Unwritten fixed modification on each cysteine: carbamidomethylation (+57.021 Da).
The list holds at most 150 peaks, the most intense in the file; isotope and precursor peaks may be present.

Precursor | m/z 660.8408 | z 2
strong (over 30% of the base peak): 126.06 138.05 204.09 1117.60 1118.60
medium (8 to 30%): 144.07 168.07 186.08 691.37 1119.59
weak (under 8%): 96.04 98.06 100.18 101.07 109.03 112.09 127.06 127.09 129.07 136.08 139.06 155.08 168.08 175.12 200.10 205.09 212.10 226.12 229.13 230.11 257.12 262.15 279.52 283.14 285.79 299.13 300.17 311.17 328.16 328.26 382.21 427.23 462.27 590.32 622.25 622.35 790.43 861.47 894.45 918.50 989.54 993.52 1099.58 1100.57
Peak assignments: 175.12 y(1) +R, 262.15 y(2) +S, 462.27 y(4) +SL, 590.32 y(5) +Q, 691.37 y(6) +T, 790.43 y(7) +V, 861.47 y(8) +A, 918.50 y(9) +G, 989.54 y(10) +A, 129.07 b(2) +GA, 200.10 b(3) +A, 257.12 b(4) +G, 328.16 b(5) +A, 427.23 b(6) +V, 101.07 a(2), 229.13 a(4), 300.17 a(5), 138.05 HexNAc fragment oxonium, 144.07 HexNAc fragment oxonium, 168.07 HexNAc-2H2O oxonium, 186.08 HexNAc-H2O oxonium, 204.09 HexNAc oxonium, 1117.60 Y0, 212.10 internal TQ-H2O, 230.11 internal TQ, 112.09 imm. R-NH3, 139.06 HexNAc fragment oxonium isotope, 205.09 HexNAc oxonium isotope, 1118.60 Y0 isotope
Candidates, best first:
1. GAAGAVTQSLSR and O-linked sugar of composition HexNAc1 (+203.079 Da), position not fixed by the fragments, probability 90%
Neutral mass: 1319.667 Da

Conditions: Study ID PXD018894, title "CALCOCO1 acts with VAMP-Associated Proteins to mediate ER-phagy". Species: Homo sapiens. Digestion was done with trypsin. These are HCD spectra acquired on Q Exactive.